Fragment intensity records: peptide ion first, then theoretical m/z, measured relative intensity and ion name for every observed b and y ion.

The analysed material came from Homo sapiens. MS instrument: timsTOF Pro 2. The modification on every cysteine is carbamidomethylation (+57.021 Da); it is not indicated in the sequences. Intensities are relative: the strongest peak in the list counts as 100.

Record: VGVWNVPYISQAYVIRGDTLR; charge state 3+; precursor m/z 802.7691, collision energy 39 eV
389.251 69 y3
442.245 7 b4
556.288 29 b5
561.299 31 y5
655.356 14 b6
689.875 35 y12²⁺
876.476 100 y15²⁺
926.010 36 y16²⁺
983.031 38 y17²⁺
1076.071 14 y18²⁺
1163.653 17 y10

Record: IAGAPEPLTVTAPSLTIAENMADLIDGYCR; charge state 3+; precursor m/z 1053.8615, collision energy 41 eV
242.150 66 b3
313.187 31 b4
555.234 100 y4
670.261 100 y5
949.535 80 b10
1082.494 100 y9
1121.620 31 b12
1206.083 74 y22²⁺

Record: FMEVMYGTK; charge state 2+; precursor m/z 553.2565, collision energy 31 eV
248.160 51 y2
279.116 78 b2
305.182 100 y3
408.159 23 b3
468.245 59 y4
507.227 38 b4
599.286 65 y5
698.354 57 y6
827.397 60 y7
958.437 56 y8

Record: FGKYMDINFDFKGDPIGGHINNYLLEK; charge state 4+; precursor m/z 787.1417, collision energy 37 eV
276.155 66 y2
333.192 100 b3
389.239 57 y3
496.255 61 b4
502.324 17 y4
572.311 58 y9²⁺
600.822 13 y10²⁺
627.296 65 b5
629.333 52 y11²⁺
734.401 47 y13²⁺
742.323 57 b6
791.915 13 y14²⁺
820.426 64 y15²⁺
839.882 14 b14²⁺
855.407 22 b7
884.473 83 y16²⁺
893.473 31 y7
958.007 58 y17²⁺
969.450 13 b8
1001.972 69 b18²⁺
1006.557 13 y8
1015.521 32 y18²⁺
1089.055 60 y19²⁺
1116.518 14 b9
1146.076 29 y20²⁺
1200.637 51 y10
1257.659 48 y11
1260.132 13 y22²⁺
1378.614 13 b11
1407.184 31 y24²⁺
1639.844 34 y15

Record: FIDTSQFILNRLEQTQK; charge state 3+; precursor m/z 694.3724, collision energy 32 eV
261.160 8 b2
376.187 15 b3
376.219 31 y3
477.234 41 b4
504.278 66 y4
508.778 39 y8²⁺
564.266 15 b5
565.320 8 y9²⁺
621.862 7 y10²⁺
633.320 30 y5
692.325 37 b6
695.396 42 y11²⁺
724.898 34 b12²⁺
746.404 17 y6
802.941 18 y13²⁺
839.393 22 b7
853.449 34 b14²⁺
853.465 34 y14²⁺
902.505 17 y7
910.979 100 y15²⁺
967.521 21 y16²⁺
968.002 35 b16²⁺
1016.548 14 y8
1129.632 30 y9
1448.790 8 b12

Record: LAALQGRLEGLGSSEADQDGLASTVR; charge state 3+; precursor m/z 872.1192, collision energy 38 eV
256.166 9 b3
274.187 22 y2
369.250 10 b4
375.235 23 y3
412.261 29 b8²⁺
462.267 100 y4
473.751 50 y9²⁺
497.308 48 b5
505.293 23 b10²⁺
531.265 52 y10²⁺
533.304 55 y5
554.330 19 b6
561.835 29 b11²⁺
566.783 20 y11²⁺
590.346 53 b12²⁺
631.305 9 y12²⁺
633.862 10 b13²⁺
646.388 49 y6
674.821 39 y13²⁺
703.410 54 y7
710.431 42 b7
746.847 9 y15²⁺
777.418 37 b16²⁺
818.437 90 y8
823.515 52 b8
831.900 10 y17²⁺
898.961 21 b18²⁺
946.495 47 y9
952.557 43 b9
952.963 25 y19²⁺
956.474 11 b19²⁺
984.985 56 b20²⁺
1009.579 10 b10
1031.014 11 y20²⁺
1041.527 49 b21²⁺
1059.525 9 y21²⁺
1061.522 56 y10
1077.045 18 b22²⁺
1122.663 50 b11
1123.554 39 y22²⁺
1132.559 40 y11
1171.085 10 b24²⁺
1179.684 19 b12
1180.096 10 y23²⁺
1215.615 82 y24²⁺
1261.602 25 y12
1266.716 10 b13
1348.634 26 y13
1353.749 34 b14
1435.666 18 y14
1482.791 9 b15
1492.687 11 y15

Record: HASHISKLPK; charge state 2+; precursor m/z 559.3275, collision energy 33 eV
244.166 100 y2
357.250 74 y3
433.194 15 b4
546.278 35 b5
572.377 47 y5
633.310 90 b6
761.405 51 b7
822.520 69 y7
874.489 68 b8
980.589 15 y9

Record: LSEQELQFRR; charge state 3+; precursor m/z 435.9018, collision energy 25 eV
201.123 47 b2
331.220 10 y2
360.219 50 y5²⁺
458.225 23 b4
478.288 37 y3
488.770 10 y7²⁺
553.291 58 y8²⁺
566.293 49 b9²⁺
596.807 100 y9²⁺
606.347 9 y4
719.431 11 y5

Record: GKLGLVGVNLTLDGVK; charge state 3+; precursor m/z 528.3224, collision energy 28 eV
303.203 75 y3
418.230 21 y4
531.314 52 y5
568.382 48 b6
625.403 38 b7
632.361 100 y6
724.472 24 b8
745.445 10 y7
838.515 46 b9
859.488 27 y8

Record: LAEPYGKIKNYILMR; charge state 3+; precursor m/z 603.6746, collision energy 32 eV
306.159 58 y2
314.171 24 b3
419.243 87 y3
525.810 33 y8²⁺
532.328 21 y4
589.858 59 y9²⁺
618.368 100 y10²⁺
695.391 9 y5
699.900 26 y11²⁺
748.426 68 y12²⁺
809.434 36 y6
848.466 21 y14²⁺
937.529 22 y7
1050.613 41 y8
1178.708 28 y9
1235.729 53 y10
1398.793 10 y11